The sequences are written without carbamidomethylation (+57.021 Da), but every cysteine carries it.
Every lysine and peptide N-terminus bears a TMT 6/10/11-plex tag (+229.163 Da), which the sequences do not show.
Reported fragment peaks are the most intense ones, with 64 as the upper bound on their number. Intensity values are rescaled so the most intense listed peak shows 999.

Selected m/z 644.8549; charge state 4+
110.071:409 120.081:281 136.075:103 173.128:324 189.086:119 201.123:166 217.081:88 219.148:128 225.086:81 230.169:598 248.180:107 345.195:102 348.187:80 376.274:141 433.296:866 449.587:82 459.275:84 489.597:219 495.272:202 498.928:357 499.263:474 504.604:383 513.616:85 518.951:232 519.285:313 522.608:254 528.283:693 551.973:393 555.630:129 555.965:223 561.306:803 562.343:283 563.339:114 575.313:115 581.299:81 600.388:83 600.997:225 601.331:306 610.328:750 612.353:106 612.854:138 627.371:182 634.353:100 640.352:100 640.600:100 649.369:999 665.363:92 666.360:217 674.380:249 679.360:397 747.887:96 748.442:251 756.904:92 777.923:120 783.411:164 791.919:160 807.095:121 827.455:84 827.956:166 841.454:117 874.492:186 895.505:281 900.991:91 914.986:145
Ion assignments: 376.274 y1, 433.296 y2, 562.343 y3, 649.369 y4, 748.442 y5, 895.505 y6, 345.195 b1, 504.604 b11^3+, 791.919 b12^2+, 528.283 b12^3+, 841.454 b13^2+, 561.306 b13^3+, 914.986 b14^2+, 610.328 b14^3+, 581.299 b8-NH3^2+, 679.360 b10-NH3^2+, 747.887 b11-NH3^2+, 783.411 b12-NH3^2+, 640.352 precursor-H2O^4+, 640.600 precursor-NH3^4+, 189.086 int(SE-CO), 217.081 int(SE), 110.071 imm. H, 120.081 imm. F, 230.169 intact tag
Potential peptides: {"DRPHEGTRPVHAVFVSEGK": "almost certain, 99%"}
PTMs: only the fixed ones
Monoisotopic mass: 2575.4025 Da
Explained intensity: 55%
Cleavages seen: 9 of 18
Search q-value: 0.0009
Protein: Coronin-1A (Coro1a, O89053)
Measured neutral mass: 2575.390 Da

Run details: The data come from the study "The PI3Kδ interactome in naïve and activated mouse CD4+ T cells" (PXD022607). organism=Mus musculus. Enzymatic digestion was performed using trypsin. Instrument = Q Exactive Plus; fragmentation = HCD.